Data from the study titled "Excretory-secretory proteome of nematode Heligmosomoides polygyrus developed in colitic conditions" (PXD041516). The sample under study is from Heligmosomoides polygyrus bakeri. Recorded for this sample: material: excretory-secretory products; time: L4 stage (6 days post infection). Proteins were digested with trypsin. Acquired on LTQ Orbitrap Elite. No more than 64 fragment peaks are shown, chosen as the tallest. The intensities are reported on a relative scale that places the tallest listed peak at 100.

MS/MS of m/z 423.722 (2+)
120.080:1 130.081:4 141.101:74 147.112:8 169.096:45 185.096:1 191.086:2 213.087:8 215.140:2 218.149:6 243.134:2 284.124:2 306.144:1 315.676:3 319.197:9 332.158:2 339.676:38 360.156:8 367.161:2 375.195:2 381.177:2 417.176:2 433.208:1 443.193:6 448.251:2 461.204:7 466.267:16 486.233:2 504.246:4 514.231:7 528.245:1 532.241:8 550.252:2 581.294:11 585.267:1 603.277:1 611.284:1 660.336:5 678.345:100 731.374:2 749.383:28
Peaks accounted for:
147.112  y1
218.149  y2
319.197  y3
466.267  y4
581.294  y5
678.345  y6
339.676  y6^2
749.383  y7
375.195  y7^2
169.096  b2
381.177  b4
528.245  b5
448.251  y4-H2O
660.336  y6-H2O
731.374  y7-H2O
611.284  b6-H2O
141.101  a2
213.087  PD internal
284.124  APD internal
360.156  PDF internal
461.204  PDFT internal
532.241  PDFTA internal
120.080  immonium F
Match: PAPDFTAK
Reliability: 99%
Theoretical neutral mass: 845.4283 Da | Matched intensity: 90% | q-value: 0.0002 | Source protein: thioredoxin-dependent peroxiredoxin (HPBE_LOCUS24496, A0A183GP77) | Taxon: Heligmosomoides polygyrus | Residues the ladder does not order: none